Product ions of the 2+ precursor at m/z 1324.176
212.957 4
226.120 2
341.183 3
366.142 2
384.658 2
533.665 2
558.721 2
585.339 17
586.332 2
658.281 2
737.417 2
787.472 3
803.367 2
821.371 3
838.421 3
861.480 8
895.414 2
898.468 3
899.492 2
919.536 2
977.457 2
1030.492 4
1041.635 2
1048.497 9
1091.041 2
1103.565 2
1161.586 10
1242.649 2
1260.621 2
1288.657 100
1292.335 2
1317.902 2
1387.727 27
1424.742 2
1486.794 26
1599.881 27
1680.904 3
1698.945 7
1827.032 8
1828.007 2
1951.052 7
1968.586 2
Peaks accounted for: 585.339 = y5+ | 861.480 = y7+ +YI | 1288.657 = y12+ | 1387.727 = y13+ +V | 1486.794 = y14+ +V | 1599.881 = y15+ +I | 1698.945 = y16+ +V | 821.371 = b8+ | 1048.497 = b10+ +QV | 1161.586 = b11+ +I | 803.367 = b8-H2O+ | 1030.492 = b10-H2O+ | 1242.649 = b12-H2O+ | 341.183 = int. VPSG
Match: AIDDTGTFQVIVVPSGADYIPALER, probability 90%
Modified residues: none; Elemental formula: C119H187N29O39; Backbone bonds with an ion: 8 of 24; Source protein: Collagen alpha-6(VI) chain (COL6A6, A6NMZ7); Protein positions: 1911-1935; Measured neutral mass: 2646.337 Da; Order not fixed by the main ion series: A1-F8, P14-D18, Y19-I20, P21-R25

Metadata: Species of origin: Homo sapiens. Experimental condition: material: lung tissue; clinical group: adjacent non-malignant lung tissue; method: nanoLC-MS/MS, Q Exactive Plus, data-dependent, label-free. Frag. method: HCD.